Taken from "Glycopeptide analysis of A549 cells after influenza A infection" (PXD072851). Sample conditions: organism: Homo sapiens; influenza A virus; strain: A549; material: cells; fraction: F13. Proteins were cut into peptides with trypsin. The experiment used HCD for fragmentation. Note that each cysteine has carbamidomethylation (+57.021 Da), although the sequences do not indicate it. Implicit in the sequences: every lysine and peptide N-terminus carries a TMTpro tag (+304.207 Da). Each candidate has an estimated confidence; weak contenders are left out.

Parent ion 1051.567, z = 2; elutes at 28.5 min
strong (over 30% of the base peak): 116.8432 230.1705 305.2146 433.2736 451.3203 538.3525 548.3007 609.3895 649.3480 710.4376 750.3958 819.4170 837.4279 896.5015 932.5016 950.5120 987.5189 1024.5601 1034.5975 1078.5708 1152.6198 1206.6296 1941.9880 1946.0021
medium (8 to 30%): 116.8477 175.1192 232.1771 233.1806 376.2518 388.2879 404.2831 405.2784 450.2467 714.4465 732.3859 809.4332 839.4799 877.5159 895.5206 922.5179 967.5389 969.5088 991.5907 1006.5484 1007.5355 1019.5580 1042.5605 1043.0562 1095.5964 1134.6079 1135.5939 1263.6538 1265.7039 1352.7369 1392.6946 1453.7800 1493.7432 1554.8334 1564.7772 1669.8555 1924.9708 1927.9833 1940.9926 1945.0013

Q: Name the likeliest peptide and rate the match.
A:
- QDTTSIQQGETASK [99%]

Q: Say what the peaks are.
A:
ion	m/z
whole tag	305.2146
a1	405.2784
b1	433.2736
y1	451.3203
y2	538.3525
b2	548.3007
y3	609.3895
b3	649.3480
y4	710.4376
b4-H2O	732.3859
b4	750.3958
a5	809.4332
b5-H2O	819.4170
b5	837.4279
y5	839.4799
y6	896.5015
a6	922.5179
b6-H2O	932.5016
b6	950.5120
y7-H2O	1006.5484
y7-NH3	1007.5355
y7	1024.5601
precursor-H2O^2	1042.5605
precursor-NH3^2	1043.0562
b7	1078.5708
y8-H2O	1134.6079
y8-NH3	1135.5939
y8	1152.6198
b8	1206.6296
b9	1263.6538
y9	1265.7039
y10	1352.7369
b10	1392.6946
y11	1453.7800
b11	1493.7432
y12	1554.8334
b12	1564.7772
y13	1669.8555

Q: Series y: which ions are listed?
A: y1, y2, y3, y4, y5, y6, y7, y8, y9, y10, y11, y12 and y13.